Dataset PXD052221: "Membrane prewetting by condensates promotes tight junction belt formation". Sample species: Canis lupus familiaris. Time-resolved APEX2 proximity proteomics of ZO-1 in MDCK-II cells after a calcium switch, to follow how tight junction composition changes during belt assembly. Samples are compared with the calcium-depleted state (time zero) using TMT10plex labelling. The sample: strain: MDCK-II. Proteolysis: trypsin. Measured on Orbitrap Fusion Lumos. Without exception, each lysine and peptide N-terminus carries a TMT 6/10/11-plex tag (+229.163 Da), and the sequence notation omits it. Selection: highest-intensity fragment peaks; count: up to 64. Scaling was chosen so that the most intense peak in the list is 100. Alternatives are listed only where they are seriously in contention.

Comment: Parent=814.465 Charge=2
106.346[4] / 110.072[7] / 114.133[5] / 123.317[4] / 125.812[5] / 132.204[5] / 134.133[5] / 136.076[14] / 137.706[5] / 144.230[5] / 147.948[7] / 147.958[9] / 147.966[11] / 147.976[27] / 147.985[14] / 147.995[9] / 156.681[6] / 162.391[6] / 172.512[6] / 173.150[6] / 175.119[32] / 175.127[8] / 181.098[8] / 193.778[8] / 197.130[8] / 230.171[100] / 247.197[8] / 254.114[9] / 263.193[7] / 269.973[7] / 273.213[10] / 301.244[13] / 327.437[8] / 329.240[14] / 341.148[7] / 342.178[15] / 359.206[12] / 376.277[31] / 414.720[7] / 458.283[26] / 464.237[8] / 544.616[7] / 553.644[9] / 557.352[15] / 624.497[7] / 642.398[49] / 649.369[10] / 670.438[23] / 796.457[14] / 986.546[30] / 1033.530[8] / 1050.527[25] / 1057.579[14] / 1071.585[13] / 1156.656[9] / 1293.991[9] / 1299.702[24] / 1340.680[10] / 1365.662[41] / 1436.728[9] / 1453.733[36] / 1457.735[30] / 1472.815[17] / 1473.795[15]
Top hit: VEVLNSDAVLPSR
Confidence in the match: 0.99
Modified residues: only the fixed ones
Chemical formula: C68[13C]4H123N18[15N]O23
Theoretical neutral mass: 1626.9144 Da
Intensity explained: 42%
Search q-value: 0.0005
Measured neutral mass: 1626.915 Da
Stretches of unproven order: N5-D7, P11-S12
Labelled peaks:
175.119  y1
359.206  y3
642.398  y6
1071.585  y10
1299.702  y12
329.240  b1
458.283  b2
557.352  b3
670.438  b4
986.546  b7
1057.579  b8
1156.656  b9
342.178  y3-NH3
301.244  a1
230.171  whole tag